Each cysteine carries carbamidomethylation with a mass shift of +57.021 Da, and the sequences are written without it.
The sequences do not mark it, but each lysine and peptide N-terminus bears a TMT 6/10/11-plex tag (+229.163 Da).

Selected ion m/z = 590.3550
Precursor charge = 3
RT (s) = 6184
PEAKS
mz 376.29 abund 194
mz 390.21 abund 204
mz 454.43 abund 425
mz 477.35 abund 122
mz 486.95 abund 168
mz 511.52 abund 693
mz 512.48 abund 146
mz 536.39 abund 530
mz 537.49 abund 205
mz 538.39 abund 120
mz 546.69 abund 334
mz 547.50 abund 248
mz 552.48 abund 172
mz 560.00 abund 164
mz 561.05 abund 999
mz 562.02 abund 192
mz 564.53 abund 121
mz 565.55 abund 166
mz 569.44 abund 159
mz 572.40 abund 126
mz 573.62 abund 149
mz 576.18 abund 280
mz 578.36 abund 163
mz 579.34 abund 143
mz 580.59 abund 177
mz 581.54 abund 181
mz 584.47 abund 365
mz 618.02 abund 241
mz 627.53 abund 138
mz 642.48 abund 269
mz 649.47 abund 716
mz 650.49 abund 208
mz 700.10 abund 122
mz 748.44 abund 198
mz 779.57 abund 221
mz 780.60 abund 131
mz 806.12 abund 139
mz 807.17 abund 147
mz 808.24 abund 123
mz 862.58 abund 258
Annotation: 561.05 [b_8++], 649.47 [y_3], 511.52 [b_7++], 536.39 [y_2], 454.43 [b_6++], 584.47 [precursor-H2O+++], 642.48 [b_4], 862.58 [y_5], 779.57 [b_5], 650.49 [y_3 isotope], 537.49 [y_2 isotope], 748.44 [y_4], 376.29 [y_1], 780.60 [b_5 isotope], 564.53 [y_7++]
Peptide candidates: {"ISVLHQNVLCK": 0.99}
Modified residues: only the fixed ones; Formula: C73[13C]8H139N19[15N]2O20S; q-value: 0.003; Species: Homo sapiens; Measured neutral mass: 1768.043 Da; Residues whose order the peaks leave open: I1-L4

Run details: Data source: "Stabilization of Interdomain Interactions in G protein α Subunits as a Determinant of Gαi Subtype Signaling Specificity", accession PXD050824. The sample was taken from Homo sapiens. enzyme=trypsin. Fragment spectra were generated by CID and measured on Orbitrap Fusion. Expect fragment mass errors of up to 0.5 m/z.